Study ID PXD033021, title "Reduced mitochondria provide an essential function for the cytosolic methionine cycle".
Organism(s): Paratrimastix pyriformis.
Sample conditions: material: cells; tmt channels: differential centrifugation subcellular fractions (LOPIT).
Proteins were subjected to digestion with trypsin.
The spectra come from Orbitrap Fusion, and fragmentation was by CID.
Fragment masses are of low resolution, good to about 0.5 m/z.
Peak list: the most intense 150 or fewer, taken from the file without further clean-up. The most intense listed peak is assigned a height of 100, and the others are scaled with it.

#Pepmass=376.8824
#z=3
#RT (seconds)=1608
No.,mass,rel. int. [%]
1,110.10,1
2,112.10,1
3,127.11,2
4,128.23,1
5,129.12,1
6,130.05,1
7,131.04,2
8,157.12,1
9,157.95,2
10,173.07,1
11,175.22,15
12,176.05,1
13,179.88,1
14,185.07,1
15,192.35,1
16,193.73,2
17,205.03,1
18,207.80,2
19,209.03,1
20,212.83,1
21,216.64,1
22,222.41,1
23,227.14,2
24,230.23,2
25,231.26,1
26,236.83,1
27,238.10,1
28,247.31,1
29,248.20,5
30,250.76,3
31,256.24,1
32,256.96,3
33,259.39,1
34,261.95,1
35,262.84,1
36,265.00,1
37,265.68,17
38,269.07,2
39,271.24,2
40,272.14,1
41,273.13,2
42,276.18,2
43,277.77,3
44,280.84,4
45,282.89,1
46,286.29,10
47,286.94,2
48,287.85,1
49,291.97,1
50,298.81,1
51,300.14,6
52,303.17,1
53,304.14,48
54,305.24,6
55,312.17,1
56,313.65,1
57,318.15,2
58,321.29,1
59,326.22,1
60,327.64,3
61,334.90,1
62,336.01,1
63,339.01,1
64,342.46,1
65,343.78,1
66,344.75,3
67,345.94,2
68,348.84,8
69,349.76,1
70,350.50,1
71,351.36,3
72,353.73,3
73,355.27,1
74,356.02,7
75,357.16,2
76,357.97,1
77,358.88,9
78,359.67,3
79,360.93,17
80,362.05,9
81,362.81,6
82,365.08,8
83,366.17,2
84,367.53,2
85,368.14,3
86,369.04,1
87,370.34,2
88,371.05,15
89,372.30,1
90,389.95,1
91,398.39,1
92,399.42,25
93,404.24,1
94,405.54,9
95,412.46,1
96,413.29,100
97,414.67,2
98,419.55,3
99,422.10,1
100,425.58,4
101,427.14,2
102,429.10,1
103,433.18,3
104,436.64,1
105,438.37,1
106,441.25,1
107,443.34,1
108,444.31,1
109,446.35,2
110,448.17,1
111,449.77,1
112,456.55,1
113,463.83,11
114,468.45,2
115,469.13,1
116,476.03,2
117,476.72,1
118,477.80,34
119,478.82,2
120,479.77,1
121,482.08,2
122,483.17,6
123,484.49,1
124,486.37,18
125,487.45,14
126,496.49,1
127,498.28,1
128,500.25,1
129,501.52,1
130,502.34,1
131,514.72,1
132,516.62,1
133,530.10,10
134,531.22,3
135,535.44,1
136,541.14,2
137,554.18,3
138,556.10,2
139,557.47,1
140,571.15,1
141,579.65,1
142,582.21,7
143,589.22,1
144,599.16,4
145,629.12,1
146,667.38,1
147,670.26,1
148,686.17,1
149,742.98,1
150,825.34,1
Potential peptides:
- (tmt)-RGGVPEER	high
Modifications: a TMT 6/10/11-plex tag on the N-terminus
Monoisotopic mass: 1127.6250 Da
Matched intensity: 43%
Backbone bonds with an ion: 4 of 7
From protein: NAD-dependent protein deacetylase sirtuin-2 (PAPYR_8209, A0ABQ8UDP1)
Protein positions: 872-879
Species: Paratrimastix pyriformis
Order taken from the database: R1-V4
Identified fragments: b6++ (413.29) | y2 (304.14) | b7++ (477.80) | y4++ (265.68) | precursor-H2O+++ (371.05) | y1 (175.22) | y4 (530.10) | b5++ (348.84) | b4++ (300.14) | y4 isotope (531.22) | y3 (433.18)